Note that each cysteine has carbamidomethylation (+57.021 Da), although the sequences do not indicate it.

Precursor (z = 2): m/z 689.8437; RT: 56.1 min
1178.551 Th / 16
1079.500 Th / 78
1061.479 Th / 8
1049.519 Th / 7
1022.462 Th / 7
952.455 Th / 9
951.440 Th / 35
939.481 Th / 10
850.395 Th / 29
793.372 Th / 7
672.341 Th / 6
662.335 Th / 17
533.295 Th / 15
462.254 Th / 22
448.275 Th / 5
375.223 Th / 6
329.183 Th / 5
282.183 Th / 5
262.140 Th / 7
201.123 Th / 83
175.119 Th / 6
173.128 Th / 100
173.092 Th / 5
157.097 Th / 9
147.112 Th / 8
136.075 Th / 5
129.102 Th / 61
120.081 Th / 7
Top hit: SLVGATGMEASLDK
Assignment confidence: high
Also possible: none found
Modified residues: none
Chemical formula: C57H99N15O22S
Monoisotopic mass: 1377.6810 Da
Precursor error: -5.9 ppm
Backbone bonds with an ion: 11 of 13
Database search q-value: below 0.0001
Measured neutral mass: 1377.673 Da
Order not fixed by the main ion series: S1-L2, G4-A5
Interpreted peaks:
173.128  a2
201.123  b2
1079.500  y11
129.102  y1-H2O
951.440  y9
850.395  y8
462.254  y4
662.335  y6
533.295  y5
157.097  VG internal
1061.479  y11-H2O
147.112  y1
262.140  y2
793.372  y7
375.223  y3
329.183  VGAT internal
282.183  b3-H2O
173.092  AT internal

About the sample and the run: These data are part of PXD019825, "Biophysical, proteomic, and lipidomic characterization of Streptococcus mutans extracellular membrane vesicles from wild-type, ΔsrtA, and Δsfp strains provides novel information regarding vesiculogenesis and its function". The sample originates from Streptococcus mutans serotype C. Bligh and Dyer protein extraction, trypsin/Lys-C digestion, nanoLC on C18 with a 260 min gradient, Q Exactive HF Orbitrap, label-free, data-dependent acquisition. Recorded for this sample: material: cytoplasmic membrane; medium: Terleckyj defined medium; genotype: srtA deletion. Proteolytic enzyme: trypsin. Instrument of acquisition: Q Exactive HF.